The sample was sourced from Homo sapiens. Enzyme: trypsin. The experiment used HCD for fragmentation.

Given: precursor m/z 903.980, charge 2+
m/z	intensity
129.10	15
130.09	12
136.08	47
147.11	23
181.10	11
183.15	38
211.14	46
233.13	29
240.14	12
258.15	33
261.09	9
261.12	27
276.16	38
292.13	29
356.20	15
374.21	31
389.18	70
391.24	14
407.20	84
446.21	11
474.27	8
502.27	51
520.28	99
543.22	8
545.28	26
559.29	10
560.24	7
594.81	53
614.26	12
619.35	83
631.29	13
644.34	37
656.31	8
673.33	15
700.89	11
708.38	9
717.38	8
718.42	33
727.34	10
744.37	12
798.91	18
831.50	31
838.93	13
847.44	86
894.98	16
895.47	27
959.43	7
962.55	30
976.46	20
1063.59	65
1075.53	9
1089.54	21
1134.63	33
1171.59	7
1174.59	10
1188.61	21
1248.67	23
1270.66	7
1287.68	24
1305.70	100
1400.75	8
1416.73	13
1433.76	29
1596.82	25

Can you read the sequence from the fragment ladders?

The 2+ precursor ion, m/z 903.980, has neutral mass 1805.945 Da.

y ions, from the C-terminus, starting at water plus a proton (19.018):
y1 147.11: +128.09 = K
y2 276.16: +129.05 = E
y3 407.20: +131.04 = M
y4 520.28: +113.08 = L/I
y5 619.35: +99.07 = V
y6 718.42: +99.07 = V
y7 831.50: +113.08 = L/I
y8 962.55: +131.05 = M
y9 1063.59: +101.04 = T
y10 1134.63: +71.04 = A
y11 1248.67: +114.04 = N
y12 1305.70: +57.03 = G
y13 1433.76: +128.06 = Q
y14 1596.82: +163.06 = Y
Step from the final y ion to the whole peptide (MH+): 210.13 = a mass that would fit L/I + P

Reading the b ions from the N-terminus, with a proton (1.007) as the start:
b2 211.14: +210.13 = a mass that would fit L/I + P
b3 374.21: +163.07 = Y
b4 502.27: +128.06 = Q
b5 559.29: +57.02 = G
b6 673.33: +114.04 = N
b7 744.37: +71.04 = A
b9 976.46: +232.09 = a mass that would fit M + T
b10 1089.54: +113.08 = L/I
b11 1188.61: +99.07 = V
b12 1287.68: +99.07 = V

Combined: (210.13 Da)YQGNATMLVVLMEK. These steps give only the mass of each gap. L stands for leucine or isoleucine, which have the same mass.

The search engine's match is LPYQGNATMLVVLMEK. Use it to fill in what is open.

- LP: calculated 210.137, observed 210.13
Whole peptide: calculated 1805.942 Da, measured 1805.945.

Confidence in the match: 99%
What each peak is: 147.11 y1, 276.16 y2, 407.20 y3, 520.28 y4, 619.35 y5, 718.42 y6, 831.50 y7, 962.55 y8, 1063.59 y9, 1134.63 y10, 1248.67 y11, 1305.70 y12, 1433.76 y13, 717.38 y13++, 1596.82 y14, 798.91 y14++, 847.44 y15++, 211.14 b2, 374.21 b3, 502.27 b4, 559.29 b5, 673.33 b6, 744.37 b7, 976.46 b9, 1089.54 b10, 1188.61 b11, 1287.68 b12, 129.10 y1-H2O, 130.09 y1-NH3, 258.15 y2-H2O, 389.18 y3-H2O, 644.34 y12-H2O++, 1416.73 y13-NH3, 708.38 y13-H2O++, 838.93 y15-NH3++, 356.20 b3-H2O, 656.31 b6-NH3, 727.34 b7-NH3, 959.43 b9-NH3, 1171.59 b11-NH3, 1270.66 b12-NH3, 183.15 a2, 474.27 a4, 894.98 prec-H2O++, 895.47 prec-NH3++, 233.13 internal PY-CO, 261.09 internal ME, 261.12 internal PY, 292.13 internal YQ, 446.21 internal PYQG, 631.29 internal PYQGNA, 136.08 Y immonium